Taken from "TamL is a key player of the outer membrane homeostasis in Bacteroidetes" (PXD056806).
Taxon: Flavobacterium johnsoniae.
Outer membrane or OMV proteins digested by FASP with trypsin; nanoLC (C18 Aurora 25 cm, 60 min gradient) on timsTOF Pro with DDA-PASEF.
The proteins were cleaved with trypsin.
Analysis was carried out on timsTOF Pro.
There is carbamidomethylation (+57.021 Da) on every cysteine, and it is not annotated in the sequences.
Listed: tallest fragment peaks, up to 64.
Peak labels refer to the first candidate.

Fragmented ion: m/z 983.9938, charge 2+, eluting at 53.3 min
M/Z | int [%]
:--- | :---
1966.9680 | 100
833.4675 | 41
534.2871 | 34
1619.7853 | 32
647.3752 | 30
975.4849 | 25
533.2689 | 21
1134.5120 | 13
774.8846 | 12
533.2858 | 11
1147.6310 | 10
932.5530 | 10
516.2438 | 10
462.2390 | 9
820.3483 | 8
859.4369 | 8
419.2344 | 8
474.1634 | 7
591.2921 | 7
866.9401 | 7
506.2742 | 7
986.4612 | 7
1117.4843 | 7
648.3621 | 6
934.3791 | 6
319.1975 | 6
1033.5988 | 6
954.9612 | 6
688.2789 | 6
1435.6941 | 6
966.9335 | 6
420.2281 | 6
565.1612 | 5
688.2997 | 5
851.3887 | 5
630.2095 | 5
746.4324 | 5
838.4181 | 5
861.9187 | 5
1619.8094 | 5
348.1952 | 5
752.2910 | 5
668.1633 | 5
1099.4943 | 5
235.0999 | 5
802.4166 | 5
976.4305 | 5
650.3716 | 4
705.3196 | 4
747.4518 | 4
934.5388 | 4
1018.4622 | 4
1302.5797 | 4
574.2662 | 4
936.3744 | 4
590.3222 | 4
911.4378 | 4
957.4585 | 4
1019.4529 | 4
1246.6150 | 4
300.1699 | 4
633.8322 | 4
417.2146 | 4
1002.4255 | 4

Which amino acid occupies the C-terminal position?
Lysine (K).

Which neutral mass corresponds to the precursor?
Computed: 1965.973 Da. Method: (m/z − 1.00728) × 2.

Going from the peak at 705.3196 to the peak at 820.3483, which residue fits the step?
A difference of 115.0287 is observed; it matches aspartate (D), residue mass 115.0269.

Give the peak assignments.
y3 +ATK = 319.20 | y5 +NT = 534.29 | y6 +I = 647.38 | y7 +V = 746.43 | y8 +S = 833.47 | y9 +V = 932.55 | y10 +T = 1033.60 | y11 +N = 1147.63 | y15(2+) = 774.88 | y16 +A = 1619.79 | y17(2+) +I = 866.94 | b3 +AYI = 348.20 | b4 +A = 419.23 | b5 +N = 533.27 | b7 +GD = 705.32 | b8 +D = 820.35 | b9 +N = 934.38 | b11 +TV = 1134.51 | b5-17 = 516.24 | b7-17 = 688.30 | b11-17 = 1117.48 | b13-18 = 1302.58 | parent-17(2+) = 975.48 | parent = 1966.97

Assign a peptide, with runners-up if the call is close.
AYIANGDDNTVSVINTATK
Estimated probability: 0.99

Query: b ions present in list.
b3, b4, b5, b7, b8, b9 and b11.

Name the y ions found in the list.
y3, y5, y6, y7, y8, y9, y10, y11, y15, y16 and y17.

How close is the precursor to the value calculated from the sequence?
With a calculated m/z of 983.9895, the error comes to +4.4 ppm.

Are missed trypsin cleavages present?
None present.